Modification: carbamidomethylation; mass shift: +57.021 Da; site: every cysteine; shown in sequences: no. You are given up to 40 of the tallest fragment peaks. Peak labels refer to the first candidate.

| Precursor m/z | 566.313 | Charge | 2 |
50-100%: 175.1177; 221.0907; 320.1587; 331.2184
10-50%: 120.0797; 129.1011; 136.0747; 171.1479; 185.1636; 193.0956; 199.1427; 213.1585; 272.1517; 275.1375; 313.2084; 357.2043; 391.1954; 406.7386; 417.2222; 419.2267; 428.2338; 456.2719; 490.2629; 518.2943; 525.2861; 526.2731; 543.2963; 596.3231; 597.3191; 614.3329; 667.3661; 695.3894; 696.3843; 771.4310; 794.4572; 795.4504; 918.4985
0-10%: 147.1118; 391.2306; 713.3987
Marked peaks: 175.1177 y1 | 331.2184 y2 | 543.2963 y4 | 614.3329 y5 | 713.3987 y6 | 357.2043 y6²⁺ | 406.7386 y7²⁺ | 456.2719 y8²⁺ | 221.0907 b2 | 320.1587 b3 | 419.2267 b4 | 518.2943 b5 | 313.2084 y2-H2O | 428.2338 y3-H2O | 525.2861 y4-H2O | 526.2731 y4-NH3 | 193.0956 a2 | 391.2306 a4 | 171.1479 int. VV-CO | 199.1427 int. VV | 136.0747 imm Y
Peptide matches:
  GYVVVAPN[+0.9840]RR - 98%
Modifications: deamidation on N8
Chemical formula: C50H82N16O14
Explained intensity: 60%
Cleavages seen: 7 of 9
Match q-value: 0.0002
Taxon: Flavobacterium johnsoniae
Neutral mass: 1130.611 Da

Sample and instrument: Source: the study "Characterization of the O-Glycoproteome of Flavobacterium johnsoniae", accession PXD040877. Sample source (organism): Flavobacterium johnsoniae UW101. Conditions of this sample: strain: UW101; material: soluble fraction; extract: SDS-PAGE gel bands, trypsin digest. Digest: trypsin. Instrument for these spectra: Orbitrap Fusion Lumos.